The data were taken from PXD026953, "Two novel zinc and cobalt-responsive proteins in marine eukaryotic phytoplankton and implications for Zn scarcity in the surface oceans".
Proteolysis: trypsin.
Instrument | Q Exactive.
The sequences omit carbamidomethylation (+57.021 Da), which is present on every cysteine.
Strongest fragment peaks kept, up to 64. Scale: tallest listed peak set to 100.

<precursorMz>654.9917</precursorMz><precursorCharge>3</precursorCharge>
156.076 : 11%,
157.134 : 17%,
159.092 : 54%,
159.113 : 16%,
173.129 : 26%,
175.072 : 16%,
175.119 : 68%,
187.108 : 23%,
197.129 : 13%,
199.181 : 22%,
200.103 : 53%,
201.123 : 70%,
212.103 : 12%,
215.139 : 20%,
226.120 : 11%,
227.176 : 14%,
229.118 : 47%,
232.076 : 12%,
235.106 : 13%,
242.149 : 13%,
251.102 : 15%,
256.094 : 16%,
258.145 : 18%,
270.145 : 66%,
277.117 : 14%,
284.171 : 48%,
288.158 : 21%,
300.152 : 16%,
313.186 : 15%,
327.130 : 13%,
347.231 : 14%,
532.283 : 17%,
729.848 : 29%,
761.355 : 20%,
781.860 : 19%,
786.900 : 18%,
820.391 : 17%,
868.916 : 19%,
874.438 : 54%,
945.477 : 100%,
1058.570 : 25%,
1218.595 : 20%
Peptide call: SSIIDGTACIALNDTFHK
ID confidence: 0.99
PTMs: only the fixed ones
Formula: C84H135N23O29S
Theoretical neutral mass: 1961.9517 Da
Bond coverage: 10 of 17
From protein: Glyceraldehyde-3-phosphate dehydrogenase (GAPD4, B8C303)
Location: 300-317
Fragment assignments: b(2) (175.072), b(3)-18 (270.145), y(2) (284.171), b(3) (288.158), y(4) (532.283), y(6) (761.355), y(14)(2+) (781.860), y(7) (874.438), y(8) (945.477), y(9) (1058.570), y(10) (1218.595)